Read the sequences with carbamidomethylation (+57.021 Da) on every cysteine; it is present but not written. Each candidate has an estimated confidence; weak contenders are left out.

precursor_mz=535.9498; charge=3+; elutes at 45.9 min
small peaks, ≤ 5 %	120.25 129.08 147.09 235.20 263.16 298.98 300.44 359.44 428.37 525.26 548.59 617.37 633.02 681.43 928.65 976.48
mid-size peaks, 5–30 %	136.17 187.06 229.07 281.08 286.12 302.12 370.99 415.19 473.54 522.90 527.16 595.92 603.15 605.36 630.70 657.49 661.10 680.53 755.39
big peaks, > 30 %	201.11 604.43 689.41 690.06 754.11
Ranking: {"VEGLYVNLDRGTGGR": 0.99}
Mods: none; Elemental formula: C68H112N22O23; Theoretical neutral mass: 1604.8271 Da; Intensity explained: 62%; Bond coverage: 7 of 14; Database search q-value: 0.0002; Measured neutral mass: 1604.828 Da; Order not fixed by the main ion series: N7-D9, R10-R15
Assigned peaks:
* 689.41 = y13(2+)
* 604.43 = y11(2+)
* 754.11 = y14(2+)
* 201.11 = a2
* 229.07 = b2
* 522.90 = y10(2+)
* 136.17 = imm(Y)
* 302.12 = y6(2+)
* 473.54 = y9(2+)
* 286.12 = b3
* 603.15 = y6

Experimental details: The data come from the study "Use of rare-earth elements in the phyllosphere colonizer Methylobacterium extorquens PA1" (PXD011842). Sample organism: Methylorubrum extorquens PA1. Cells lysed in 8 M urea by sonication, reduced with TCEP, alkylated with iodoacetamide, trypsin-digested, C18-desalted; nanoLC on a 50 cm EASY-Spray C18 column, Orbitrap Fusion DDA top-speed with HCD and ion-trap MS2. Recorded for this sample: strain: PA1; material: bacterial cells. Proteins were digested with trypsin. Tandem mass spectra were obtained on Orbitrap Fusion by means of HCD fragmentation. Expect fragment mass errors of up to 0.5 m/z.